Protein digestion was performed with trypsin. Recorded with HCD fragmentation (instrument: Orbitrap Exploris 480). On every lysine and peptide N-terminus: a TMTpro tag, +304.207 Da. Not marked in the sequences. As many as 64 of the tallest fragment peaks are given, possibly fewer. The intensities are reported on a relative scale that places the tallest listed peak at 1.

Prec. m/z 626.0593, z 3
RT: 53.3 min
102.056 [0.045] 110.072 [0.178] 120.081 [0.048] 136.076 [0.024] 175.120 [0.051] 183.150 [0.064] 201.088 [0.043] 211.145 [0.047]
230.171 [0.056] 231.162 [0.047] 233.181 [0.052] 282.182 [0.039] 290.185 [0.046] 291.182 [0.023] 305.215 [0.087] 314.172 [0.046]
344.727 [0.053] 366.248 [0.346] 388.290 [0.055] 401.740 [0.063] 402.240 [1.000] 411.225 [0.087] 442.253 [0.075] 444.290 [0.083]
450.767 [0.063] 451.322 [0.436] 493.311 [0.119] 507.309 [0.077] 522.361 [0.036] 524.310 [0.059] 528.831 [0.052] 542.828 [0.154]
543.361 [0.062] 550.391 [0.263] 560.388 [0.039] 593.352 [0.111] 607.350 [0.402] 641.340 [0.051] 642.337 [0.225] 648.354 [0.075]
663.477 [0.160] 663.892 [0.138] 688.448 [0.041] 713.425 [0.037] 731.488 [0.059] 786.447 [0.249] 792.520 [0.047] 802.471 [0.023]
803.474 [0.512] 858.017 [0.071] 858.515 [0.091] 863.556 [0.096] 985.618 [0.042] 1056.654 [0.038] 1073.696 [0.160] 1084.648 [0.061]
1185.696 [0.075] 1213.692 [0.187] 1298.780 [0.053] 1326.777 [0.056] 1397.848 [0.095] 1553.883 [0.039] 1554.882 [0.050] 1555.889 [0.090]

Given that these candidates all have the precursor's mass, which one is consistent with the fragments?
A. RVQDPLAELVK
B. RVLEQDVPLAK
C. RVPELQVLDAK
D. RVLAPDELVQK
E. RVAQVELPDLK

(A)
Matching the b and y ions to the spectrum gives 21 for A, 5 for B, 5 for C, 4 for D and 4 for E.

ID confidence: 99%
Ion assignments:
451.32: y1
550.39: y2
663.48: y3
792.52: y4
863.56: y5
1073.70: y7
231.16: b1²⁺
560.39: b2
688.45: b3
344.73: b3²⁺
803.47: b4
402.24: b4²⁺
450.77: b5²⁺
507.31: b6²⁺
1084.65: b7
542.83: b7²⁺
1213.69: b8
607.35: b8²⁺
1326.78: b9
663.89: b9²⁺
713.43: b10²⁺
1298.78: y9-H2O
1397.85: y10-H2O
543.36: b2-NH3
786.45: b4-NH3
442.25: b5-NH3²⁺
1056.65: a7
1185.70: a8
183.15: PL-CO internal
201.09: AE internal
211.15: PL internal
282.18: PLA internal
314.17: LAE internal
411.23: PLAE internal
524.31: PLAEL internal
102.06: Imm-E
305.22: intact tag